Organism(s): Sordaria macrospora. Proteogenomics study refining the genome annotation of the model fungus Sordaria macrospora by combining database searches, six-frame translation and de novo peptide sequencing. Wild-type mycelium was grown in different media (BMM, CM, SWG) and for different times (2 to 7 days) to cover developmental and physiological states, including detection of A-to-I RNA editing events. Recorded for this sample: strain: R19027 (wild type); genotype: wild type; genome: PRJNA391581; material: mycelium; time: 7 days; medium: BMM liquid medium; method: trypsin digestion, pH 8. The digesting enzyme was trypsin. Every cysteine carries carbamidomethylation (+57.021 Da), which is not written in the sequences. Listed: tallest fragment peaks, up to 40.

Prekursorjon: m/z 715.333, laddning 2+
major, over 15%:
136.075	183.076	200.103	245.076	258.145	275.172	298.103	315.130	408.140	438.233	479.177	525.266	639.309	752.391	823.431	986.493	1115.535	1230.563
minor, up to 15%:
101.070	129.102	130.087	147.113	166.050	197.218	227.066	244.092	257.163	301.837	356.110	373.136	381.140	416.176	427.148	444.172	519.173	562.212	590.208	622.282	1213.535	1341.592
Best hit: AQDEYAINSYQK - very strong
Modifications: none
Elemental formula: C62H92N16O23
Intensity explained: 94%
Bonds covered: 10 of 11
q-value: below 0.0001
From protein: acetyl-CoA C-acetyltransferase (SMACR_05789, A0A8S8ZIR3)
Protein positions: 179-190
Taxon: Sordaria macrospora
Specificity: one end was not made by the enzyme
Residues whose order the peaks leave open: A1-Q2
Assigned peaks:
y1: 147.113
y2: 275.172
y3: 438.233
y4: 525.266
y5: 639.309
y6: 752.391
y7: 823.431
y8: 986.493
y9: 1115.535
y10: 1230.563
b2: 200.103
b3: 315.130
b4: 444.172
y1-H2O: 129.102
y1-NH3: 130.087
y2-H2O: 257.163
y2-NH3: 258.145
y5-NH3: 622.282
y10-NH3: 1213.535
y11-NH3: 1341.592
b2-NH3: 183.076
b3-NH3: 298.103
b4-NH3: 427.148
b5-NH3: 590.208
a4: 416.176
int(DE-H2O): 227.066
int(QD): 244.092
int(DE): 245.076
int(QDE): 373.136
int(DEY): 408.140
int(DEYA): 479.177
immonium Q: 101.070
immonium Y: 136.075